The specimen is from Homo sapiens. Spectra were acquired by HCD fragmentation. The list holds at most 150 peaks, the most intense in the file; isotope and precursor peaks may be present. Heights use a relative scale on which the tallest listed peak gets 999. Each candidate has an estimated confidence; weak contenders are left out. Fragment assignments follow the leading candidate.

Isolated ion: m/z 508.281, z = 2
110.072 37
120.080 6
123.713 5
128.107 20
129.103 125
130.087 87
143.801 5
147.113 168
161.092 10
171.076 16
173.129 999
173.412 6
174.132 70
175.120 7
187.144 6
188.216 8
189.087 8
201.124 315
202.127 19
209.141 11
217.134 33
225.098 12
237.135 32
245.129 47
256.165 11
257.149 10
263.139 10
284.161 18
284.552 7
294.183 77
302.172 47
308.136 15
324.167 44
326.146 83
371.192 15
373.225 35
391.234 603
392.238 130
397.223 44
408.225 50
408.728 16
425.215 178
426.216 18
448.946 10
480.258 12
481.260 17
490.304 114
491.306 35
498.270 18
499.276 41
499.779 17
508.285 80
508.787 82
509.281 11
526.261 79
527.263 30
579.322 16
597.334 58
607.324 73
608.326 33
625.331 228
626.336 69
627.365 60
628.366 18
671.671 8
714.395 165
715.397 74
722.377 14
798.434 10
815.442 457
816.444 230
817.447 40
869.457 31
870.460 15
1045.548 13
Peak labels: 110.07 H immonium | 120.08 F immonium | 129.10 y1-H2O | 130.09 y1-NH3 | 147.11 y1 | 161.09 int TS-CO | 171.08 int TS-H2O | 173.13 a2 | 174.13 a2 isotope | 189.09 int TS | 201.12 b2 | 202.13 b2 isotope | 209.14 int HV-CO | 217.13 int PF-CO | 225.10 int SH | 237.14 int HV | 245.13 int PF | 284.16 b3-H2O | 294.18 y2 | 302.17 b3 | 308.14 int TSH-H2O | 324.17 int SHV | 326.15 int TSH | 371.19 b4-H2O | 373.23 y3-H2O | 391.23 y3 | 392.24 y3 isotope | 408.23 y7^2+ | 408.73 y7^2+ isotope | 425.22 int TSHV | 426.22 int TSHV isotope | 481.26 int HVPF | 490.30 y4 | 491.31 y4 isotope | 498.27 a5 | 499.28 prec-H2O^2+ | 499.78 prec-H2O^2+ isotope | 508.29 prec^2+ | 508.79 prec^2+ isotope | 526.26 b5 | 527.26 b5 isotope | 597.33 a6 | 607.32 b6-H2O | 608.33 b6-H2O isotope | 625.33 b6 | 626.34 b6 isotope | 627.37 y5 | 628.37 y5 isotope | 714.40 y6 | 715.40 y6 isotope | 815.44 y7 | 816.44 y7 isotope | 817.45 y7 2nd isotope | 869.46 b8 | 870.46 b8 isotope
Proposed sequence: SLTSHVPFK
Match probability: 99%
Other candidates: n/a
Molecular formula: C47H74N12O13
Calculated mass: 1014.5498 Da
Explained intensity: 96%
Cleavages seen: 7 of 8
Protein: Protocadherin alpha-4 (PCDHA4, Q9UN74)
Location: 388-396
Precursor neutral mass: 1014.547 Da